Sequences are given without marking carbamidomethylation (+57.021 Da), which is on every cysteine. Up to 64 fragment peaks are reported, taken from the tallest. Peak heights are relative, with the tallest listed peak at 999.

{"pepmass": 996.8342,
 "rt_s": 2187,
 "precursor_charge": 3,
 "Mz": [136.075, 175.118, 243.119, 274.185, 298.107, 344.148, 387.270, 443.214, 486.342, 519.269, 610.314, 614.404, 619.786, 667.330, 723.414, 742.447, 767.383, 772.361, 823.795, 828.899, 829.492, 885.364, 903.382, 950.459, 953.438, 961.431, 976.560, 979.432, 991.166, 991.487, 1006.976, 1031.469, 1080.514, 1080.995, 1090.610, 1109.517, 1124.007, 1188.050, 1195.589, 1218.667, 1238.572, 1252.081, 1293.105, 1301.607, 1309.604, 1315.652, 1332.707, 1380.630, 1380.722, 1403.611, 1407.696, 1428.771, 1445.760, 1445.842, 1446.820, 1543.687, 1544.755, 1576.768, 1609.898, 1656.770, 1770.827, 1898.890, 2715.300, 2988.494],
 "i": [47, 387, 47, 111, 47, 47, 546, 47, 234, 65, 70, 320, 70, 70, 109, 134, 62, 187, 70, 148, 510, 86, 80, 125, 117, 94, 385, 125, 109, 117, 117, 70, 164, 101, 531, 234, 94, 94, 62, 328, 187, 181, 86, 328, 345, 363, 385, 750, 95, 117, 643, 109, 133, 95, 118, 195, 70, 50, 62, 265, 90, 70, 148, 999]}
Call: DDINSAHSLGVEAAYINQNFSQQVLVR
Confidence: firm, 99%
Modifications: none; Precursor mass error: +2.4 ppm; Explained intensity: 83%; Precursor neutral mass: 2987.481 Da; Residues whose order the peaks leave open: D1-I3, N4-L9, G10-V11
Marked peaks: 136.08: Imm-Y; 175.12: y1; 274.19: y2; 344.15: b3; 387.27: y3; 486.34: y4; 614.40: y5; 619.79: b12^2; 742.45: y6; 772.36: b15^2; 828.90: b16^2; 829.49: y7; 953.44: b9; 976.56: y8; 991.17: parent-NH3^3; 1006.98: b19^2; 1080.51: b20^2; 1090.61: y9; 1109.52: b11; 1124.01: b21^2; 1188.05: b22^2; 1218.67: y10; 1238.57: b12; 1252.08: b23^2; 1293.11: b24-NH3^2; 1301.61: b24^2; 1309.60: b13; 1315.65: y11-NH3; 1332.71: y11; 1380.63: b14; 1407.70: b26^2; 1428.77: y12-NH3; 1445.76: y12; 1543.69: b15; 1656.77: b16; 1770.83: b17; 1898.89: b18; 2715.30: b25; 2988.49: parent

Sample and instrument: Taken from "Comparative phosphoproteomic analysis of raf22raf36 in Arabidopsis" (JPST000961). Organism(s): Arabidopsis thaliana. Peptides were produced with trypsin as the protease. Which instrument? TripleTOF 5600.